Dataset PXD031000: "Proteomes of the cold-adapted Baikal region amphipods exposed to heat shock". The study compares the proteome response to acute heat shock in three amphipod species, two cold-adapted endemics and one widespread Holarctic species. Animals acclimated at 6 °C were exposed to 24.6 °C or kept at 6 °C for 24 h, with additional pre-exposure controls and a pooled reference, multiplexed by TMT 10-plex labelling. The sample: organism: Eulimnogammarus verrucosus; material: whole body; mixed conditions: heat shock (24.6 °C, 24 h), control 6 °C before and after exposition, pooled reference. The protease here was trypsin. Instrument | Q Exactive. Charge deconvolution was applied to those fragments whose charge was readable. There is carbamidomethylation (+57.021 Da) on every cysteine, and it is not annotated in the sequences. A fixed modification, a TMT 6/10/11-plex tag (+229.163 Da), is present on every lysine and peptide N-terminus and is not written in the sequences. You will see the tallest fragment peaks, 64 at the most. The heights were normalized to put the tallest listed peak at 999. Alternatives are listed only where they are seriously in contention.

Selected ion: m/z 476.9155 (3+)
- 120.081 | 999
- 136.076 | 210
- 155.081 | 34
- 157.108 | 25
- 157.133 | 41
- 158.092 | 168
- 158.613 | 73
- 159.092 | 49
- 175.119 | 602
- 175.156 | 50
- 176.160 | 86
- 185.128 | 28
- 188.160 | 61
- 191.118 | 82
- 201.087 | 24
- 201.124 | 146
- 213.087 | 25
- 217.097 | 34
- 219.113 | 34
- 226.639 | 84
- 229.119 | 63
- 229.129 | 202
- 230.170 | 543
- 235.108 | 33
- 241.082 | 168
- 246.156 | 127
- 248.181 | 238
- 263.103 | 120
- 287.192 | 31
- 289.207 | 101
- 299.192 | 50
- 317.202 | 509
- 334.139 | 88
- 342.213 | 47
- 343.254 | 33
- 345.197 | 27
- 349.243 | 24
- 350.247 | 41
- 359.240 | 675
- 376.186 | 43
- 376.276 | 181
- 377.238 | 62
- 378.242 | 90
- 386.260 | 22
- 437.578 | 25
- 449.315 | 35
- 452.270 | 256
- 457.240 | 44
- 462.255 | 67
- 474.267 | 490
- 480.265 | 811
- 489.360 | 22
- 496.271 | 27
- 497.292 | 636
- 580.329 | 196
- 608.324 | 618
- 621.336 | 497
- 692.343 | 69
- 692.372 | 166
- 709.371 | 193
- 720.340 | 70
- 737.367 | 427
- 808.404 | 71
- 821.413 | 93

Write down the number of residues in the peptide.
10 amino acid residues.

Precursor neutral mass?
1427.725 Da, which is the difference m/z − 1.00728 multiplied by 3.

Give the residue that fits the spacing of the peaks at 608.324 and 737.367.
Subtraction gives 129.043, which matches the residue mass of glutamate (E) (129.043).

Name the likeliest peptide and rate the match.
  SYQEAFDIAR: 99%

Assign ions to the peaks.
120.081 is imm(F), 480.265 is b2, 359.240 is y3, 608.324 is b3, 175.119 is y1, 230.170 is whole tag, 317.202 is b1, 621.336 is y5, 474.267 is y4, 737.367 is b4, 452.270 is a2, 136.076 is imm(Y), 229.129 is y2-NH3, 580.329 is a3, 709.371 is a4, 158.092 is y1-NH3, 692.372 is y6, 201.124 is DI-CO internal, 246.156 is y2, 263.103 is FD internal, 289.207 is a1, 821.413 is y7, 334.139 is AFD internal, 191.118 is AF-CO internal, 808.404 is b5, 720.340 is b4-NH3, 462.255 is b2-H2O, 229.119 is DI internal, 342.213 is y3-NH3, 457.240 is y4-NH3, 376.186 is FDI internal, 157.133 is IA-CO internal, 219.113 is AF internal, 235.108 is FD-CO internal, 185.128 is IA internal, 157.108 is y1-H2O, 201.087 is EA internal

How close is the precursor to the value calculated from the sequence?
Using the theoretical m/z of 476.9155, one obtains an error of -0.1 ppm.